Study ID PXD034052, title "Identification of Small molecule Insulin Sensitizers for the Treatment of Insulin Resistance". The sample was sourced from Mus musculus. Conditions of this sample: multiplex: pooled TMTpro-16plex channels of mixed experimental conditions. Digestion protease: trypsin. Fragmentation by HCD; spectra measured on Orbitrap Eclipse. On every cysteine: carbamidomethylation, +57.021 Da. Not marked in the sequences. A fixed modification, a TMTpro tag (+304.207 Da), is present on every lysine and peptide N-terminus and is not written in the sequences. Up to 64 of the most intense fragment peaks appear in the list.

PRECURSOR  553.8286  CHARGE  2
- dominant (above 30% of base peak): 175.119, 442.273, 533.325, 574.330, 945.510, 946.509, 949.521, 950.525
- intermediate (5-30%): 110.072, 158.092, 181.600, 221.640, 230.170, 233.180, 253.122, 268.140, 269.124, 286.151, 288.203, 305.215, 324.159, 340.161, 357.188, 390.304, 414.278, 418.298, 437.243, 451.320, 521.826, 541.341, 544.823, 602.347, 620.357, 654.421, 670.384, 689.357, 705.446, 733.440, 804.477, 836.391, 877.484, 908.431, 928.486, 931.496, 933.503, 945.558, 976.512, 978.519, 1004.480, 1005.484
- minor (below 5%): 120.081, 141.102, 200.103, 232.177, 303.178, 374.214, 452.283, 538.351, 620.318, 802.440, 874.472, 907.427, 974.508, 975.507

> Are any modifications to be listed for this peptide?
Negative.

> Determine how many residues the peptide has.
Peptide length = 7 residues.

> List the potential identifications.
IDSLAQR - 99%

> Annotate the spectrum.
- 175.119: y1
- 303.178: y2
- 374.214: y3
- 574.330: y5
- 689.357: y6
- 418.298: b1
- 533.325: b2
- 620.357: b3
- 733.440: b4
- 804.477: b5
- 158.092: y1-NH3
- 286.151: y2-NH3
- 357.188: y3-NH3
- 602.347: b3-H2O
- 390.304: a1
- 705.446: a4
- 544.823: parent-H2O(2+)
- 305.215: tag ion

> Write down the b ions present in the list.
b1, b2, b3, b4 and b5.